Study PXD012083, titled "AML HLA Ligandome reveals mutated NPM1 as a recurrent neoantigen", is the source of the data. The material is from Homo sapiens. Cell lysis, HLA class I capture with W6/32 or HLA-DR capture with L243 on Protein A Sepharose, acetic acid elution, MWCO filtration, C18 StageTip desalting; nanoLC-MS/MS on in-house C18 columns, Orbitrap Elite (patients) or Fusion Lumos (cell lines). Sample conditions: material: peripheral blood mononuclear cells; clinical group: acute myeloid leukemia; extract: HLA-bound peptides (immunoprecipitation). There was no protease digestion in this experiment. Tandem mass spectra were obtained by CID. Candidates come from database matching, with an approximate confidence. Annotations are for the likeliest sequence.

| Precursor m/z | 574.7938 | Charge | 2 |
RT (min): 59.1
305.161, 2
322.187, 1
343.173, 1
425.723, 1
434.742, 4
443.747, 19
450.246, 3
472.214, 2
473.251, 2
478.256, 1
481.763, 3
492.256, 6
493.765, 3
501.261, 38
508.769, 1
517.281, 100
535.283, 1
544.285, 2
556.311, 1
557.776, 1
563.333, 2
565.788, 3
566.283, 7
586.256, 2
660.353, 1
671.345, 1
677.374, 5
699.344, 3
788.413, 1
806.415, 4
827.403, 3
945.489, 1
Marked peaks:
322.187,y2
450.246,y3
563.333,y4
677.374,y5
806.415,y6
481.763,y7++
517.281,y8++
343.173,b3
472.214,b4
586.256,b5
699.344,b6
827.403,b7
492.256,b8++
305.161,y2-NH3
660.353,y5-NH3
788.413,y6-H2O
945.489,y7-NH3
473.251,y7-NH3++
508.769,y8-NH3++
671.345,a6
565.788,precursor-H2O++
566.283,precursor-NH3++
Peptide matches:
1) DARENIQRF 0.99
PTMs: none
Error: -0.3 ppm
Intensity explained: 68%
Bond coverage: 8 of 8
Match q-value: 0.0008
Protein match: Serum amyloid A-1 protein (SAA1, P0DJI8)
Residues: 78-86
Organism: Homo sapiens
Precursor neutral mass: 1147.573 Da